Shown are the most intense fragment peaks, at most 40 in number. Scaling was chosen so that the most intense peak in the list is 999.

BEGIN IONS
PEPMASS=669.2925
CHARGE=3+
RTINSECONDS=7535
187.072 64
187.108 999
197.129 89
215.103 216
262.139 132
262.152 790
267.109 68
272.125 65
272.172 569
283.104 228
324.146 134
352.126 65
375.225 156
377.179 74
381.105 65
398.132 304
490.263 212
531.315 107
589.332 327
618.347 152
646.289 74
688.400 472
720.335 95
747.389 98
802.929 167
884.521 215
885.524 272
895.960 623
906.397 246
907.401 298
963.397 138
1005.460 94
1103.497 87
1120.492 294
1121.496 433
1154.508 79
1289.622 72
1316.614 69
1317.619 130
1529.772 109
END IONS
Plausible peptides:
- EGNDLWHEMM(ox)ESGVIDK, moderate
- EGNDLWHEM(ox)MESGVIDK, very low
Positional isomers that this scan does not fully resolve.
From protein: ATP synthase subunit beta 2 (atpD2, Q8KAC9)
Fragment matches (top candidate):
b4-H2O: 398.132
b3-H2O: 283.104
y3: 375.225
y6: 618.347
b8-H2O: 963.397
y2: 262.139
y5: 531.315
y7: 747.389
y10: 1154.508
y11++: 646.289
b2: 187.072
Likely co-fragmented peptide: DVGEGYRLDDPVVVIDSR, 3+, precursor 668.67. Ions: b2 215.103, y2 262.152, b3 272.125, y3 377.179, y4 490.263, y5 589.332, y6 688.400, y8 884.521, b9 1005.460, b10 1120.492, b12 1316.614

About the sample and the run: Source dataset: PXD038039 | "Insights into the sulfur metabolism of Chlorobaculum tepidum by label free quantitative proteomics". The origin of the sample is Chlorobaculum tepidum TLS. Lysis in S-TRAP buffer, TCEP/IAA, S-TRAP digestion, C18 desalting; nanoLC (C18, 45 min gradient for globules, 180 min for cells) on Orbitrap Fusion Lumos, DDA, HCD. Sample conditions: material: whole cell lysate; time: 20 hours post incubation. The proteins were cleaved with trypsin. Fragmented using HCD.